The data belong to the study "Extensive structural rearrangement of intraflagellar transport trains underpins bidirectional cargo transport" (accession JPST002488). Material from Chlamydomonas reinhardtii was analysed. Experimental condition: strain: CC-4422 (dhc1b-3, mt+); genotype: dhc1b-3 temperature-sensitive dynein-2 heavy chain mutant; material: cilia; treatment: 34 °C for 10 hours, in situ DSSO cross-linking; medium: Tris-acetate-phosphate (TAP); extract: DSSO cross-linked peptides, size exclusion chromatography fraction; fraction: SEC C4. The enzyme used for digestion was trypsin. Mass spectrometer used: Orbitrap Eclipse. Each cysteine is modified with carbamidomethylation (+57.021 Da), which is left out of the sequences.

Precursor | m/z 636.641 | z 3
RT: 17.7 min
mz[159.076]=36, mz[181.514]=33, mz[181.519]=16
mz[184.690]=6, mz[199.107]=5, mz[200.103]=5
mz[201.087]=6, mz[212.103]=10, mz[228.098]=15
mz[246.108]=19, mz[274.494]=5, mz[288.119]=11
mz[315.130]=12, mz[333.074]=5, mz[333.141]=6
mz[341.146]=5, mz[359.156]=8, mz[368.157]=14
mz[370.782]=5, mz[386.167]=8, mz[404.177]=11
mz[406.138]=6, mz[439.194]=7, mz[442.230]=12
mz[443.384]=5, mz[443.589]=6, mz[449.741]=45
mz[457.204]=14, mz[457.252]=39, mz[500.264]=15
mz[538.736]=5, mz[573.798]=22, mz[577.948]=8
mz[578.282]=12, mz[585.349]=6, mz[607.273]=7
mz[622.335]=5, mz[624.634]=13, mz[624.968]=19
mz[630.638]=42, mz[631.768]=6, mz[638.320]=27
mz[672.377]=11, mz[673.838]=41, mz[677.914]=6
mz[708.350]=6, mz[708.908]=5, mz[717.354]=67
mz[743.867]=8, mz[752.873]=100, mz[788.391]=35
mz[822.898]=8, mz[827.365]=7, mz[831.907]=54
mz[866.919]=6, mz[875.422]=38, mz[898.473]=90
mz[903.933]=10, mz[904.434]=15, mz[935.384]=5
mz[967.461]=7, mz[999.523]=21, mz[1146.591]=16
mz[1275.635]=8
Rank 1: TGSSAASAEFTPESKPANR - 0.99
Chemical formula: C79H126N24O31
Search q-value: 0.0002
Taxon: Chlamydomonas reinhardtii
Observed mass: 1906.901 Da
Residues whose order the peaks leave open: P12-E13, P16-R19
Assigned peaks: 159.076 b2, 199.107 internal TP, 201.087 internal AE, 228.098 b3-H2O, 246.108 b3, 288.119 internal SAE, 315.130 b4-H2O, 333.141 b4, 359.156 internal ASAE, 386.167 b5-H2O, 404.177 b5, 442.230 internal PESK, 449.741 y8++, 457.204 b6-H2O, 457.252 y4, 500.264 y9++, 573.798 y10++, 585.349 y5, 630.638 p-H2O+++, 638.320 y11++, 672.377 y6, 673.838 y12++, 708.350 y13-H2O++, 717.354 y13++, 743.867 y14-H2O++, 752.873 y14++, 788.391 y15++, 822.898 y16-H2O++, 831.907 y16++, 875.422 y17++, 898.473 y8, 903.933 y18++, 904.434 y18++ iso1, 999.523 y9, 1146.591 y10, 1275.635 y11